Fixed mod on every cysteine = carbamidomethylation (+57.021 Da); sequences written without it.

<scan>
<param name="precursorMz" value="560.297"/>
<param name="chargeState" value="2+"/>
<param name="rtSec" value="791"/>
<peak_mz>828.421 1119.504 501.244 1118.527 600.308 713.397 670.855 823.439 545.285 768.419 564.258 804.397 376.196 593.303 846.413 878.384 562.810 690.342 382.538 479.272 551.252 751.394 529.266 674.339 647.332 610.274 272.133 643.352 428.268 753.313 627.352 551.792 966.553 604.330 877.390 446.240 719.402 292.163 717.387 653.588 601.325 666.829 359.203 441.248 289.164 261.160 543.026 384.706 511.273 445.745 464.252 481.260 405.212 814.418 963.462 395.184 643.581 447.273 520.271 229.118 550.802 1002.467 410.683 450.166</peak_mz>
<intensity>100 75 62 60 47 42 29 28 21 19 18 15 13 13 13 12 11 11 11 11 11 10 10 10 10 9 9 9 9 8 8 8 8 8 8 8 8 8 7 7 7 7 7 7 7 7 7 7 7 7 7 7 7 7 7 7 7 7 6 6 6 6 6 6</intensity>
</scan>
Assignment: YKDLVPDNR, 99%
Modifications: none
Formula: C49H78N14O16
Theoretical neutral mass: 1118.5720 Da
Bond coverage: 5 of 8
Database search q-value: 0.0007
Measured neutral mass: 1118.579 Da
Order not fixed by the main ion series: Y1-K2, P6-D7, N8-R9
What each peak is: y2 = 289.164, y4 = 501.244, y5 = 600.308, y6 = 713.397, y7 = 828.421, b2 = 292.163, b4 = 520.271, y2-17 = 272.133, b5-18 = 601.325

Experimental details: Species sampled: Mus musculus. Cell lysis, YBX1 immunoprecipitation, SDS-PAGE, in-gel reduction (DTT), alkylation (iodoacetamide) and trypsin digestion, peptide extraction with acetonitrile/formic acid; LC-MS/MS on Q Exactive HF. Experimental condition: material: bone marrow myeloma cells; treatment: immunoprecipitation with anti-YBX1 antibody; extract: YBX1 immunoprecipitate, in-gel trypsin digest. The enzyme used for digestion was trypsin. Setup: Q Exactive HF, CID.